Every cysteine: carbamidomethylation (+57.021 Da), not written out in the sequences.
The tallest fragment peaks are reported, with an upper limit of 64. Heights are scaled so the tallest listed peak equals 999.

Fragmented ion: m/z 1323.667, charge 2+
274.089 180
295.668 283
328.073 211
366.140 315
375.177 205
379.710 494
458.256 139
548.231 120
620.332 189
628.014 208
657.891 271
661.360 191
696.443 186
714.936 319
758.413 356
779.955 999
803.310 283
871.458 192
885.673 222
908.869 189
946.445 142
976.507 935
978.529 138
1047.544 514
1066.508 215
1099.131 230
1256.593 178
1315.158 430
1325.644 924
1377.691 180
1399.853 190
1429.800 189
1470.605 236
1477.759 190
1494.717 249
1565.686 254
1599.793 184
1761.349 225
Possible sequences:
1. FALLFGTLDGSFGCIAPLDEVTFR (confidence 60%)
2. anything else (confidence 40%)
Peak annotations: y8 = 976.507, b9 = 978.529, y9 = 1047.544, precursor-NH3^2 = 1315.158, y12 = 1377.691, b15 = 1599.793

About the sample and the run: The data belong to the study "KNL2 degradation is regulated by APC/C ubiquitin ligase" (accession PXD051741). Origin (species): Arabidopsis thaliana. Conditions of this sample: extract: IgG bead affinity purification, in-gel tryptic digest. Digestion of the proteins employed trypsin. The measurements were made on maXis.